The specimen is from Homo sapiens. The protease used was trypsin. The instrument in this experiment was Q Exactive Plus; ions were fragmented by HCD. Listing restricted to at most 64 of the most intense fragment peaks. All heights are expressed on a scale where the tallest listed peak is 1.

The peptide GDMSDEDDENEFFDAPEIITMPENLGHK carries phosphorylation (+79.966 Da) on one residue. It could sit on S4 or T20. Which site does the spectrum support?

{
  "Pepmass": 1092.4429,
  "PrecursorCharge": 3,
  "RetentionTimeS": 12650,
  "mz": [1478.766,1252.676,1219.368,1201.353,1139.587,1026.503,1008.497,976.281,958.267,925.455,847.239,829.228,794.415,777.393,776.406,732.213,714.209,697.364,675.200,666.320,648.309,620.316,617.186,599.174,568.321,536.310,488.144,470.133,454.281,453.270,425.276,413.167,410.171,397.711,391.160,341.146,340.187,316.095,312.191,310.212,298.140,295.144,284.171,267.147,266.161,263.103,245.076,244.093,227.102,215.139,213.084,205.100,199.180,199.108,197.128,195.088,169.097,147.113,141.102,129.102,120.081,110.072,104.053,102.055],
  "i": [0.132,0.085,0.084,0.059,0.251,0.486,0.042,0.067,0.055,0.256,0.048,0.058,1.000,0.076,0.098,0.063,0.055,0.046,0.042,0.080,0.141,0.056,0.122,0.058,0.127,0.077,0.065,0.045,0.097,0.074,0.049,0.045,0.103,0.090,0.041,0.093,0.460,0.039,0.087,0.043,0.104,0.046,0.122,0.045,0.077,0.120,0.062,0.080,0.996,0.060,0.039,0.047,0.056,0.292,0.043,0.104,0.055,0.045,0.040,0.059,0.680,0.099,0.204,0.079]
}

Ion evidence (y9 at 1026.503, y10 at 1139.587 and y13 at 1478.766) fits S4, not T20. The peptide is GDMS(ph)DEDDENEFFDAPEIITMPENLGHK; the site is S4.

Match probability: 0.99
Fragment annotation: y1 147.113, y2 284.171, y4 454.281, y5 568.321, y6 697.364, y7 794.415, y7++ 397.711, y8 925.455, y9 1026.503, y10 1139.587, y11 1252.676, y13 1478.766, y1-H2O 129.102, y2-H2O 266.161, y2-NH3 267.147, y7-H2O 776.406, y7-NH3 777.393, y9-H2O 1008.497, b5-H3PO4 488.144, b6-H3PO4 617.186, b7-H3PO4 732.213, b8-H3PO4 847.239, b9-H3PO4 976.281, b11-H3PO4 1219.368, int. AP-CO 141.102, int. AP 169.097, int. GH 195.088, int. IT-H2O 197.128, int. PE-CO 199.108, int. IT 215.139, int. PE 227.102, int. EN 244.093, int. DE 245.076, int. FD 263.103, int. FF 295.144, int. APE 298.140, int. PEI 340.187, int. PEN 341.146, int. NEF 391.160, int. FFD 410.171, int. DAPE 413.167, int. PEII 453.270, int. PENLGH 648.309, immonium E 102.055, immonium M 104.053, immonium H 110.072, immonium F 120.081